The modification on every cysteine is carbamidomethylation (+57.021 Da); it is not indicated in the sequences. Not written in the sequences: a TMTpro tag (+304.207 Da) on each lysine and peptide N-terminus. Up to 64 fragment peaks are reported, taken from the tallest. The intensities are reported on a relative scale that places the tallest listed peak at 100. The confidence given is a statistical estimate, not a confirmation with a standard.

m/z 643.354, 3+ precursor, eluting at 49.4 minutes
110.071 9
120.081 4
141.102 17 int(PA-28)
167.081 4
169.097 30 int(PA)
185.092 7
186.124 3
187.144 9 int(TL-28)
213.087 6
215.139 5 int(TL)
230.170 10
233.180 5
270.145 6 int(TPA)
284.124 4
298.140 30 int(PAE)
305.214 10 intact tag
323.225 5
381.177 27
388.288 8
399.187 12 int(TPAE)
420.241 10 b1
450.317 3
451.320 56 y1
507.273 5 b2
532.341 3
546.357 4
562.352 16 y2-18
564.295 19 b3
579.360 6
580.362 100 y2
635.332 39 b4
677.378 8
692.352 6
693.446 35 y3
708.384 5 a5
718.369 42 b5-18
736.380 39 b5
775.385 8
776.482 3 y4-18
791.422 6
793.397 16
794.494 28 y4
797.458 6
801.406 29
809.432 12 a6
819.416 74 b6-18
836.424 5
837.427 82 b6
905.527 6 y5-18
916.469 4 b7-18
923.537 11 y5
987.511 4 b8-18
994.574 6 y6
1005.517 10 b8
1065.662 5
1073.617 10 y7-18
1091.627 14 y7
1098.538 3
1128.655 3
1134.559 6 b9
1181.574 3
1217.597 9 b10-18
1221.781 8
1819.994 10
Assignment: DSGATTPAETLEK [0.99]
Mods: only the fixed ones
Molecular formula: C70[13C]14H140N16[15N]4O30
Monoisotopic mass: 1927.0395 Da
Intensity explained: 77%
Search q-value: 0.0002
Species: Rattus norvegicus
Precursor neutral mass: 1927.040 Da
Stretches of unproven order: none

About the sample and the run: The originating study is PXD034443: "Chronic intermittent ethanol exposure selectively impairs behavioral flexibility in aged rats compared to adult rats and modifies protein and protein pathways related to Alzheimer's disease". This sample is of Rattus norvegicus origin. Experimental condition: material: hippocampus; time: young adult (8 weeks old at start); tmt mix: ethanol gavage and water gavage rats; fraction: 14. The digesting enzyme was trypsin. Data acquired on Q Exactive HF.